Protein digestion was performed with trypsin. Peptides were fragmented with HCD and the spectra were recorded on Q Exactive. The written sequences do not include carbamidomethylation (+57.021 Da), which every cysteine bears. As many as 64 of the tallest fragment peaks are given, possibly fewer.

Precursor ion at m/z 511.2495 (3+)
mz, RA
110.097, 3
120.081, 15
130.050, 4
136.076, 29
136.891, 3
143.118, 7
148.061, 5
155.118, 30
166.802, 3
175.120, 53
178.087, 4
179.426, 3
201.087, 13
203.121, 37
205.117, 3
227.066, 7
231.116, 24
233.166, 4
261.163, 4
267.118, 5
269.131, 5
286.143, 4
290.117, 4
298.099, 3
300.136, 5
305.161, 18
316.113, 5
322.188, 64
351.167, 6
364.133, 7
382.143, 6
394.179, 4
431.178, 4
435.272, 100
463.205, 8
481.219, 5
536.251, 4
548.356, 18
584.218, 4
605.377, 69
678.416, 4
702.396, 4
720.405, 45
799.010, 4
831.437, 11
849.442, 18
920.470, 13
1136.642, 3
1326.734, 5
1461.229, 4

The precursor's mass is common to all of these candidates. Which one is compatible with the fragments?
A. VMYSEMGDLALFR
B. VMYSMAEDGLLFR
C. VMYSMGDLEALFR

B, peptide VMYSMAEDGLLFR. Ion types: b and y; matched: 6 for A, 9 for B and 7 for C.

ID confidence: very strong
What each peak is:
  120.081 F immonium
  136.076 Y immonium
  175.120 y1
  201.087 int AE
  203.121 a2
  231.116 b2
  290.117 int SMA
  305.161 y2-17
  316.113 int AED
  322.188 y2
  364.133 int MYS-18
  382.143 int MYS
  394.179 b3
  435.272 y3
  463.205 b4-18
  548.356 y4
  605.377 y5
  702.396 y6-18
  720.405 y6
  831.437 y7-18
  849.442 y7